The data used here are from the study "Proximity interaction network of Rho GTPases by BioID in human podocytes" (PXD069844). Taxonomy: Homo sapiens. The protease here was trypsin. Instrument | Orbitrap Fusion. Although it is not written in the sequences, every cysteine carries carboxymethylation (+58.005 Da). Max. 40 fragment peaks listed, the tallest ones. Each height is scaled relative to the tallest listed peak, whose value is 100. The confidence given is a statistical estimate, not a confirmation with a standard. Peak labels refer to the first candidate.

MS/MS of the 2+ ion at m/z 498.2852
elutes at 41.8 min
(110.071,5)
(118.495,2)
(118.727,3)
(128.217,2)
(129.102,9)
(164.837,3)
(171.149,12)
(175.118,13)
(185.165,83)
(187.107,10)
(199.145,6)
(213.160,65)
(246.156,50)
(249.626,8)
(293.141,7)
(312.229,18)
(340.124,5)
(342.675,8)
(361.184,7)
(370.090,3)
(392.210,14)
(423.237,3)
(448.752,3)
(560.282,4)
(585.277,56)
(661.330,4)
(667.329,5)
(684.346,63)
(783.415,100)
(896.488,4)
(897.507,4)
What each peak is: {"y1": 175.118, "y2": 246.156, "y3": 361.184, "y4 2+": 249.626, "y5": 585.277, "y5 2+": 293.141, "y6": 684.346, "y6 2+": 342.675, "y7": 783.415, "y7 2+": 392.210, "y8": 896.488, "y8 2+": 448.752, "b2": 213.160, "b3": 312.229, "a2": 185.165, "internal VV-CO": 171.149, "internal VS": 187.107, "internal VV": 199.145, "internal SHD": 340.124, "internal VVSH": 423.237, "immonium H": 110.071}
Interpretation: VIVVSHDAR (confidence 99%)
Molecular formula: C43H74N14O13; Monoisotopic mass: 994.5560 Da; Mass error: -0.1 ppm; Matched intensity: 93%; Source protein: ATP-binding cassette sub-family F member 1 (ABCF1, Q8NE71); Taxon: Homo sapiens